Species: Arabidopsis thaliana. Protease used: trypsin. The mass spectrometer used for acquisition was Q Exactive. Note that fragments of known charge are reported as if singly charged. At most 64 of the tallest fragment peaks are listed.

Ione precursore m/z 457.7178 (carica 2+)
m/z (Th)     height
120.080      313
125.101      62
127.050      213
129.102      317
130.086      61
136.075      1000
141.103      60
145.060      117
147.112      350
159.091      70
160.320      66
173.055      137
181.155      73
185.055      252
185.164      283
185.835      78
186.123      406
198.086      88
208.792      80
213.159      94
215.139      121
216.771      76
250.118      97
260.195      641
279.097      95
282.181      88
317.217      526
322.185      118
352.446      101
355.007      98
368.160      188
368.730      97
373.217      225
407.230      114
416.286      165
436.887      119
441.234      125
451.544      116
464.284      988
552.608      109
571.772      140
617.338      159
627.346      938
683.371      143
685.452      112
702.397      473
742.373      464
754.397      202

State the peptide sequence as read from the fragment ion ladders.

Neutral precursor mass: 913.421 Da, from m/z 457.7178 at charge 2+.

Here is the y series, read from the C-terminus and starting from water plus a proton (19.018):
y1 147.112: +128.094 = K
y2 260.195: +113.083 = L/I
y3 317.217: +57.022 = G
y4 464.284: +147.067 = F
y5 627.346: +163.062 = Y
y6 742.373: +115.027 = D
Final y -> MH+: 172.06 = a gap consistent with D + G

Combined: [gap 172.06]DYFGLK. These steps give only the mass of each gap. L is written for L/I.

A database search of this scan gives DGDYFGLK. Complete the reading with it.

Gap 172.06 -> DG (172.048)
Calculated mass 913.418 Da; observed 913.421 Da.

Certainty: 99%
Interpreted peaks:
136.08 → immonium Y
464.28 → y4
627.35 → y5
260.20 → y2
317.22 → y3
742.37 → y6
147.11 → y1
129.10 → y1-H2O
120.08 → immonium F
368.16 → internal-YFG
173.06 → b2
145.06 → a2
279.10 → internal-DY
130.09 → y1-NH3